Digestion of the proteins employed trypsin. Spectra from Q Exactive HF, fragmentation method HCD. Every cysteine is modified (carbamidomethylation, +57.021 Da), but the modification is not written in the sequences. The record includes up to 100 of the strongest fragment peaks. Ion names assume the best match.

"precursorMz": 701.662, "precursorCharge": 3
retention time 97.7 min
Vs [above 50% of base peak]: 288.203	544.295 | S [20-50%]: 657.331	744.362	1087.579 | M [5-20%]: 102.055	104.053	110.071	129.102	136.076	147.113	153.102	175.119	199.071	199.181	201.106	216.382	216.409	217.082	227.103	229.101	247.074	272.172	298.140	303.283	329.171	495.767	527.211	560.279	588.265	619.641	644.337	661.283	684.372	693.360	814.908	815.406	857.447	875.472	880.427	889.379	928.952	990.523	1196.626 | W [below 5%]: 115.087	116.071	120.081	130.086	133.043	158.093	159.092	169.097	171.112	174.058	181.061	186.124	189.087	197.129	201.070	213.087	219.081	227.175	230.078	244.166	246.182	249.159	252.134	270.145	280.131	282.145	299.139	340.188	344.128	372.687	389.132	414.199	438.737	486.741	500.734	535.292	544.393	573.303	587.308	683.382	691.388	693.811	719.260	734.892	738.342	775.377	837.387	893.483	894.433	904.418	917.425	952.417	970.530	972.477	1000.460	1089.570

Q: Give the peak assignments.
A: immonium E at 102.055, immonium M at 104.053, immonium C(cam) at 133.043, y_1-NH3 at 158.093, y_1 at 175.119, a_2 at 219.081, b_2 at 247.074, y_4 2+ at 252.134, y_6 2+ at 329.171, int(PEL) at 340.188, b_3 at 344.128, y_7 2+ at 372.687, int(PMC) at 389.132, y_5 at 560.279, y_17 3+ at 619.641, y_6 at 657.331, int(PMCSGK) at 661.283, y_14 2+ at 734.892, y_7 at 744.362, y_15 2+ at 814.908, y_15 2+ iso1 at 815.406, y_8 at 857.447, y_16 2+ at 880.427, y_17 2+ at 928.952, y_9 at 970.530, y_11 at 1196.626

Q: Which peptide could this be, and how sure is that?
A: MDPMCSGKPELLSPGQAER (0.99)
Likely also present: RSSIEAMEESDRPCEISEIDDNPK/4 at m/z 702.57, with y_1 at 147.113, y_2 at 244.166, b_5 at 573.303, y_5 at 588.265, b_6 at 644.337, b_7 at 775.377, b_8 at 904.418, y_8 at 917.425